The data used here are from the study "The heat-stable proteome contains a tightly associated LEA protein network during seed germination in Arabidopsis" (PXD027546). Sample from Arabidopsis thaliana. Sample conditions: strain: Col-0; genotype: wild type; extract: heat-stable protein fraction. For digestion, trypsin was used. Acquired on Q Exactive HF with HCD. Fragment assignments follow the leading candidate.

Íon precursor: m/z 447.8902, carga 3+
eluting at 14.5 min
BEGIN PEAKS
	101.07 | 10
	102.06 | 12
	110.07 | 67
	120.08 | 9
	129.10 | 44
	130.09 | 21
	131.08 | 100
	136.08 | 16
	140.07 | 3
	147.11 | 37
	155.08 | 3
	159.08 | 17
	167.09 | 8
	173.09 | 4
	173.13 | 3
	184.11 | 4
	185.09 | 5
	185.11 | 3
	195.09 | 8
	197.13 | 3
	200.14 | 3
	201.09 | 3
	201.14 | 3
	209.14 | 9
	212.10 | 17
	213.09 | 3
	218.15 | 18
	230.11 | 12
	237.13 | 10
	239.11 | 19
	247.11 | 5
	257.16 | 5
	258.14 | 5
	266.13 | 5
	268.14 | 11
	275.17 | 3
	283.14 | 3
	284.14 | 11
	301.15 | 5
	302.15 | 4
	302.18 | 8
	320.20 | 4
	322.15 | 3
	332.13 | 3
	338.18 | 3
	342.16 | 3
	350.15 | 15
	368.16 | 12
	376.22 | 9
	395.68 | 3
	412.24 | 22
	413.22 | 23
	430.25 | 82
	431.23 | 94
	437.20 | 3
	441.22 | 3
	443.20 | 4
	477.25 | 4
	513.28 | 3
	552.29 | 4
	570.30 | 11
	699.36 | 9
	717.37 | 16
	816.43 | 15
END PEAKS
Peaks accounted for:
ion	m/z
y1	147.11
y2	275.17
y3	376.22
y4	513.28
y5	570.30
y6	717.37
y7	816.43
y8++	477.25
b2	159.08
y1-H2O	129.10
y1-NH3	130.09
y2-H2O	257.16
y2-NH3	258.14
y5-H2O	552.29
y6-H2O	699.36
a2	131.08
internal-THV	338.18
internal-FGH	342.16
internal-ETH-H2O	350.15
internal-ETH	368.16
internal-HVFG	441.22
internal-FGHT	443.20
Imm-Q	101.07
Imm-E	102.06
Imm-H	110.07
Imm-F	120.08
Best hit: SAETHVFGHTQK
Reliability: high
Molecular formula: C58H88N18O19
Error: +1.1 ppm
Bond coverage: 9 of 11
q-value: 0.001
Precursor neutral mass: 1340.649 Da
Stretches of unproven order: S1-A2, E3-T4